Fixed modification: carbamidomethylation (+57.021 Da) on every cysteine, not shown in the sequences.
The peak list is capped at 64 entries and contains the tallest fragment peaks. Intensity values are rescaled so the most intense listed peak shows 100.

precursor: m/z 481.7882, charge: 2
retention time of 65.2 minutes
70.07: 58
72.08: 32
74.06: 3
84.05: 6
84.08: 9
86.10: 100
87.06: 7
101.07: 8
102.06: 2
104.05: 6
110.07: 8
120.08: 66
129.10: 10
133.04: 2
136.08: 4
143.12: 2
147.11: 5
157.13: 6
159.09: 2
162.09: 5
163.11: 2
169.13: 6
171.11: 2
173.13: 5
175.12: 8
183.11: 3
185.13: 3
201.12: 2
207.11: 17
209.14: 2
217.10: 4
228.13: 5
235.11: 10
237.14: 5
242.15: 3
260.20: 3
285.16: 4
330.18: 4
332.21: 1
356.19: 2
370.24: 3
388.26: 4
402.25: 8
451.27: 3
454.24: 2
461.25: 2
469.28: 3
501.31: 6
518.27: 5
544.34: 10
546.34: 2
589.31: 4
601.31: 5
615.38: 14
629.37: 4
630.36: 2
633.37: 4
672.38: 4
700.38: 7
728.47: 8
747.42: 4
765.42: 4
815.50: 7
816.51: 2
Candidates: {"FSLAGVQLK": "99%"}
Precursor error: +2.3 ppm
Explained intensity: 64%
Cleavages seen: 7 of 8
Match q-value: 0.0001
Source protein: HipA-like protein (MXAN_0097, Q1DG43)
Protein positions: 142-150
Protein's organism: Myxococcus xanthus
Neutral mass: 961.562 Da
Annotated peaks: 147.11 is y1 +K | 260.20 is y2 +L | 388.26 is y3 +Q | 544.34 is y5 +GV | 615.38 is y6 +A | 728.47 is y7 +L | 815.50 is y8 +S | 235.11 is b2 +FS | 129.10 is y1-H2O | 370.24 is y3-H2O | 217.10 is b2-H2O | 330.18 is b3-H2O | 207.11 is a2 | 157.13 is internal LA-CO | 173.13 is internal SL-CO | 183.11 is internal SL-H2O | 185.13 is internal LA | 201.12 is internal SL | 228.13 is internal VQ | 242.15 is internal QL | 285.16 is internal GVQ | 356.19 is internal AGVQ | 72.08 is imm V | 84.05 is imm Q-NH3 | 84.08 is imm K-NH3 | 86.10 is imm L/I | 101.07 is imm Q | 120.08 is imm F
Probably mixed in: SKVLAMILAGGAGTR (3+, m/z 482.28): 175.12 is y1 | 461.25 is y5 | 518.27 is y6 | 589.31 is y7 | 630.36 is b6

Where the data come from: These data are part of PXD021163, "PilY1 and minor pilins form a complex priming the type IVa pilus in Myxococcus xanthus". Sampled organism(s): Myxococcus xanthus DK 1622. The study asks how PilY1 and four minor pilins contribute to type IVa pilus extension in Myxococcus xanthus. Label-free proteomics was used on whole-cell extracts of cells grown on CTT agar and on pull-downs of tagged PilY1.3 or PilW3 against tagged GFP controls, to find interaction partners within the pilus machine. Sample conditions: strain: DK1622 derivative. Digestion enzyme: trypsin. Measurements were performed with Q Exactive as the instrument.